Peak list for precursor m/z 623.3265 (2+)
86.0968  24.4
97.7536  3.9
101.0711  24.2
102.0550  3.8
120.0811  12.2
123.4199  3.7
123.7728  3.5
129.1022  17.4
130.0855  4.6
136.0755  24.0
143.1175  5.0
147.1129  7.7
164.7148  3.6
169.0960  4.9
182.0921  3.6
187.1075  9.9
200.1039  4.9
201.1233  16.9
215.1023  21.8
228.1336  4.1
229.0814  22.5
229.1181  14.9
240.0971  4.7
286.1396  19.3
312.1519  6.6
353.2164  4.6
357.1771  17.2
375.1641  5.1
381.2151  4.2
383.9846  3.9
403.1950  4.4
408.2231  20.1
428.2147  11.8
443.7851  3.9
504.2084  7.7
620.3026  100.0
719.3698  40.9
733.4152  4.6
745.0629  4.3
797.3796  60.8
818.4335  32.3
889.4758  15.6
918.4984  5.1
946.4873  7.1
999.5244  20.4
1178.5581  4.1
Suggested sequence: VEQAVVPDFGGK - very strong
Mods: none; Elemental formula: C56H88N14O18; Theoretical neutral mass: 1244.6401 Da; Mass error: -1.3 ppm; Explained intensity: 59%; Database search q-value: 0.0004; From protein: DUF4249 domain-containing protein (SAMN05444388_103134, A0A1M5KLZ8); Species: Flavobacterium johnsoniae; Precursor neutral mass: 1244.638 Da; Order taken from the database: V1-E2, P7-D8, F9-G11
Ion assignments: immonium Q (101.0711), immonium E (102.0550), immonium F (120.0811), y1-H2O (129.1022), y1-NH3 (130.0855), y1 (147.1129), y2-NH3 (187.1075), QA internal (200.1039), a2 (201.1233), b2 (229.1181), VPD internal (312.1519), b3 (357.1771), y4 (408.2231), b4 (428.2147), y6 (620.3026), y7 (719.3698), y8 (818.4335), y9 (889.4758), y10-H2O (999.5244)

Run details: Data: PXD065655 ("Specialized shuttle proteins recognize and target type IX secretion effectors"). Species sampled: Flavobacterium johnsoniae. Sample details: strain: CJ1827 (streptomycin-resistant derivative of ATCC 17061); material: cell lysate; medium: Casitone Yeast Extract (CYE); extract: anti-GFP co-immunoprecipitation after DSSO cross-linking. Proteins were cut into peptides with trypsin. Instrument for these spectra: Q Exactive Plus. Where isotope peaks gave a fragment's charge, it was converted to its singly charged m/z.